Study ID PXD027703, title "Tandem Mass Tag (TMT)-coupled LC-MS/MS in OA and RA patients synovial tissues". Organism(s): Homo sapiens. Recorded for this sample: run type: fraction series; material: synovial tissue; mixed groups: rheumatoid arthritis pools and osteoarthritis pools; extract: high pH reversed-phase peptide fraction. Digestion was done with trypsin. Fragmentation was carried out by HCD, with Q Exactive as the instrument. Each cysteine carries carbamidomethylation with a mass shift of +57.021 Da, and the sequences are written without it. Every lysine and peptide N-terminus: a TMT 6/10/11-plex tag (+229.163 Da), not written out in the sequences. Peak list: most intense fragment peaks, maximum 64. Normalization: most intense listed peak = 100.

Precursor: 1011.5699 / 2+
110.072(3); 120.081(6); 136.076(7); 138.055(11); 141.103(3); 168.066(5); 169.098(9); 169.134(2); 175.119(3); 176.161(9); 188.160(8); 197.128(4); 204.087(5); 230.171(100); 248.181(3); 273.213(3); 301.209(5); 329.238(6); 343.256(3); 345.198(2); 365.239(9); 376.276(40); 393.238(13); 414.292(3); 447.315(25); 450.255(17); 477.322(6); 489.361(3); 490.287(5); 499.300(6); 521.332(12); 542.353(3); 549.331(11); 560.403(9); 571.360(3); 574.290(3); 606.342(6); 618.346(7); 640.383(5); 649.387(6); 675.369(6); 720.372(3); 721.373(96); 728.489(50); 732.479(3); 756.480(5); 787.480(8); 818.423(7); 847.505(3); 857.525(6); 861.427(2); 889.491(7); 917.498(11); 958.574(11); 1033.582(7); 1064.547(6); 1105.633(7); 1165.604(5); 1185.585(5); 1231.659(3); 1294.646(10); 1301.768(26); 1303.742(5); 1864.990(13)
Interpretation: YGVGDPVFTEPAIAK [firm]
Mods: only the fixed ones; Theoretical neutral mass: 2021.1239 Da; Explained intensity: 74%; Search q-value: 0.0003; Source protein: Titin (TTN, Q8WZ42); Position in protein: 20395-20409; Protein's organism: Homo sapiens
Peaks accounted for:
376.276,y1
447.315,y2
560.403,y3
728.489,y5
857.525,y6
958.574,y7
1105.633,y8
1301.768,y10
393.238,b1
450.255,b2
549.331,b3
606.342,b4
721.373,b5
818.423,b6
917.498,b7
1064.547,b8
1165.604,b9
1294.646,b10
365.239,a1
521.332,a3
141.103,internal PA-CO
169.098,internal PA
169.134,internal PV-CO
197.128,internal PV
574.290,internal PVFTE
120.081,immonium F
136.076,immonium Y
230.171,whole tag